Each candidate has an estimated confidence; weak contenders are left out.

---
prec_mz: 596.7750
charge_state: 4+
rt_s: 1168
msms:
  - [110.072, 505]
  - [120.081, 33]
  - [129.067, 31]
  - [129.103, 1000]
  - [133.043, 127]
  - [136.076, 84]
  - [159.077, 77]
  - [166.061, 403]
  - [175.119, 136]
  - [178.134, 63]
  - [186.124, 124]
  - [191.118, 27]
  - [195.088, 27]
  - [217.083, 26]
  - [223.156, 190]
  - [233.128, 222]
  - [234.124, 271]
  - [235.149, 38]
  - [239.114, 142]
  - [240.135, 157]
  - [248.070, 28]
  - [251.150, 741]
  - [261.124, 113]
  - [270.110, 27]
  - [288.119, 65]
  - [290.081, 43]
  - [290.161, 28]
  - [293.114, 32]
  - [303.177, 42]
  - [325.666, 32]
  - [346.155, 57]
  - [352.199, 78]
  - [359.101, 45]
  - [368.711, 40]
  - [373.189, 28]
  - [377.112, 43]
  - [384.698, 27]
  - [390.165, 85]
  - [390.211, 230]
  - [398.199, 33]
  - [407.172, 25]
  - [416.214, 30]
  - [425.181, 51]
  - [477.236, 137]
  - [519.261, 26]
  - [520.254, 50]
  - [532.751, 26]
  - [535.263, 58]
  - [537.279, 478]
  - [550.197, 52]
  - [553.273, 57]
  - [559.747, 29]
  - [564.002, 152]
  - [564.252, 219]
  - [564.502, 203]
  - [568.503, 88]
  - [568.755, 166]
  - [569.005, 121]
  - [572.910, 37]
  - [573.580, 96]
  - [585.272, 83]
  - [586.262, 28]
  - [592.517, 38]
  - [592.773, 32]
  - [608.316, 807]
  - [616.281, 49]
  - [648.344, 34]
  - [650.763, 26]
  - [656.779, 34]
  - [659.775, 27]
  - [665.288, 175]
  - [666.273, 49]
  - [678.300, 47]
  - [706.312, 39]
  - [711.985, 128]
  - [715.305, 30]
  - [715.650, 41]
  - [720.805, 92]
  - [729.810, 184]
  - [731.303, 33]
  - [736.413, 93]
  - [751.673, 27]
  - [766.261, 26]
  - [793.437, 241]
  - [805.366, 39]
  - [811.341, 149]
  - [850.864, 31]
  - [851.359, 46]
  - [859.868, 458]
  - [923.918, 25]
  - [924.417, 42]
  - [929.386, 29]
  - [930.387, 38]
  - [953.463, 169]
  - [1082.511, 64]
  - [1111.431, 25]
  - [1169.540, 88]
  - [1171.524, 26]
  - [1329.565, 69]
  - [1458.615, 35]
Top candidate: IHTGEKPYEC[+57.0215]SEC[+57.0215]GKAFSQR
Estimated probability: 99%
Calculated monoisotopic mass: 2383.0685 Da
Mass error: +1.0 ppm
Share of listed intensity explained: 69%
Precursor neutral mass: 2383.071 Da
Residues whose order the peaks leave open: G4-E5
Marked peaks:
imm H: 110.072
imm F: 120.081
imm C(cam): 133.043
imm Y: 136.076
internal-TG: 159.077
y1: 175.119
internal-GK: 186.124
internal-SE: 217.083
a2: 223.156
internal-PY-CO: 233.128
internal-HT: 239.114
internal-C[+57.0215]S: 248.070
b2: 251.150
internal-PY: 261.124
internal-TGE-H2O: 270.110
internal-TGE: 288.119
internal-EC[+57.0215]: 290.081
internal-YE: 293.114
y2: 303.177
internal-C[+57.0215]GK: 346.155
b3: 352.199
internal-EC[+57.0215]S-H2O: 359.101
y6(2+): 368.711
internal-EC[+57.0215]S: 377.112
internal-PYE: 390.165
y3: 390.211
internal-TGEK: 416.214
internal-HTGE: 425.181
y8(2+): 477.236
b5-H2O: 520.254
y9-H2O(2+): 532.751
y4: 537.279
internal-PYEC[+57.0215]: 550.197
y19(4+): 568.503
y19(4+) iso1: 568.755
y19(4+) iso2: 569.005
y14(3+): 573.580
y10(2+): 585.272
p-NH3(4+): 592.517
p-NH3(4+) iso1: 592.773
y5: 608.316
y15(3+): 616.281
b6-H2O: 648.344
y11-NH3(2+): 656.779
y11(2+): 665.288
y17(3+): 678.300
y18(3+): 711.985
y12-H2O(2+): 720.805
y12(2+): 729.810
y6: 736.413
y7: 793.437
y13(2+): 811.341
y14-H2O(2+): 850.864
y14-NH3(2+): 851.359
y14(2+): 859.868
y15(2+): 923.918
b16(2+): 924.417
y8: 953.463
y9: 1082.511
y10: 1169.540
y11: 1329.565
y12: 1458.615

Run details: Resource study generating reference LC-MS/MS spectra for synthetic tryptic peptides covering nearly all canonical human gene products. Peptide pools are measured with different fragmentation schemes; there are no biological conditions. Sample details: run type: standard. Fragmentation | HCD. Source: synthetic peptides.